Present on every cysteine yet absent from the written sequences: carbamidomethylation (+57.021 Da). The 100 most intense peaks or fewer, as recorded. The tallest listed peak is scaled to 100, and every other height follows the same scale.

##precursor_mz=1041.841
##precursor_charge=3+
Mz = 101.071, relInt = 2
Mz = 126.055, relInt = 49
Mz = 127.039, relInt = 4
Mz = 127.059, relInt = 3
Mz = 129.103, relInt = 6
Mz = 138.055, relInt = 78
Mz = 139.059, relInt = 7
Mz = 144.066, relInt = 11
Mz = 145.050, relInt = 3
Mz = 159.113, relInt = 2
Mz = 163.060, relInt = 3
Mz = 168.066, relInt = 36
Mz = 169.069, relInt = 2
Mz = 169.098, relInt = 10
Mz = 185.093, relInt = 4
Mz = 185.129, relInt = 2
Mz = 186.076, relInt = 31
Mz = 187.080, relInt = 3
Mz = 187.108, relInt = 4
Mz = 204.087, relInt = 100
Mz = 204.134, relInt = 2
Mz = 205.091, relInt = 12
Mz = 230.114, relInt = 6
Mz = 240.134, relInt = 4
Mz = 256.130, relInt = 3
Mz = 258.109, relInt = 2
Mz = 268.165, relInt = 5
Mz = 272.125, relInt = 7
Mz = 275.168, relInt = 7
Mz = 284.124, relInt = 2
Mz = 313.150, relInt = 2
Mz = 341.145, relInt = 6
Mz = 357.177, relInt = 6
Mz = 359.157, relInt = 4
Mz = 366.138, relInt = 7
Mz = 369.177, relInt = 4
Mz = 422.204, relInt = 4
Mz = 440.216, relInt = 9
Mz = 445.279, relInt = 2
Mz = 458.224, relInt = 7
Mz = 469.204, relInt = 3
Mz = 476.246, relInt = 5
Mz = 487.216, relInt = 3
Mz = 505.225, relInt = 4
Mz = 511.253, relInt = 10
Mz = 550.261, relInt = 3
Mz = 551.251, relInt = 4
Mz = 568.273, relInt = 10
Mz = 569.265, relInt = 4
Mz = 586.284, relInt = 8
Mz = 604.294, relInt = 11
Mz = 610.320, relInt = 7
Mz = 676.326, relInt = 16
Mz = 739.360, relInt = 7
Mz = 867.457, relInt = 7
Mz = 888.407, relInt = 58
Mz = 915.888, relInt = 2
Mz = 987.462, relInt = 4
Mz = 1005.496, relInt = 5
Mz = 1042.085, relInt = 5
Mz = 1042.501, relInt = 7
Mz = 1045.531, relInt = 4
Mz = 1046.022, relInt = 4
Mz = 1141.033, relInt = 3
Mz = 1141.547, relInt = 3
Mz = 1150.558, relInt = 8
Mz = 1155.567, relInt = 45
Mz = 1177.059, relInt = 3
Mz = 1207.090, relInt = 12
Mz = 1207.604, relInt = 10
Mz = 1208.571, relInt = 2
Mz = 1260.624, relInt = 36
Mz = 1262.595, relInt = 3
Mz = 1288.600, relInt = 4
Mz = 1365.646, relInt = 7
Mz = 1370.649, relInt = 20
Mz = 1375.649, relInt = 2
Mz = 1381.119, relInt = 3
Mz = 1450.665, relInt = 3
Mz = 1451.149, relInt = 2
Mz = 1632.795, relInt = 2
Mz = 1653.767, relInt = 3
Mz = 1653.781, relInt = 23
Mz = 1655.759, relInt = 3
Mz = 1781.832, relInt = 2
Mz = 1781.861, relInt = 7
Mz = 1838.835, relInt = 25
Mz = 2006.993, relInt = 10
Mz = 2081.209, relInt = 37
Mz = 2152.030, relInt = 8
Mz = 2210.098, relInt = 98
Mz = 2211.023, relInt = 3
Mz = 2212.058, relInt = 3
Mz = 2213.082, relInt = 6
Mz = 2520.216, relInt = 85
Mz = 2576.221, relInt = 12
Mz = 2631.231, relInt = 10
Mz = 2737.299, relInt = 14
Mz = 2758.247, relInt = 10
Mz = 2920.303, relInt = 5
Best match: VSSTTQPAAEAAVEKPADSGAPAVPDAEAETR
Est. probability: 0.90
Could also be: nothing close
Matched intensity: 34% | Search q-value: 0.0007 | Taxon: Trypanosoma brucei | Precursor neutral mass: 3122.501 Da | Order not fixed by the main ion series: V1-S2, S3-Q6, P7-A9, V13-E14, P16-D18, S19-A21, P22-A23, P25-D26, A27-E28, A29-R32
Interpreted peaks: 101.071 imm(Q), 159.113 a2, 169.098 b2-H2O, 187.108 b2, 230.114 y4-NH3^2, 240.134 internal PAA, 256.130 b3-H2O, 268.165 internal PAV, 272.125 internal AAE, 284.124 internal PAD, 313.150 internal SGAP, 357.177 b4-H2O, 369.177 internal PAAE, 440.216 internal PAAEA, 458.224 b5-H2O, 476.246 y4, 511.253 internal PAAEAA, 586.284 b6-H2O, 604.294 b6, 676.326 y6, 888.407 y8, 987.462 y9, 1005.496 y20^2, 1141.033 y23^2, 1155.567 y11, 1208.571 y12-H2O, 1260.624 y26^2, 1370.649 y14, 1653.767 y17, 1781.861 y18, 2152.030 y22, 2520.216 y26, 2631.231 b28-NH3

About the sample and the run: The analysed material came from Trypanosoma brucei. Sample conditions: material: cells; time: bloodstream form. Proteins were subjected to digestion with trypsin. Acquisition was done on Q Exactive. The software merged each recognised isotope cluster into one peak at charge 1.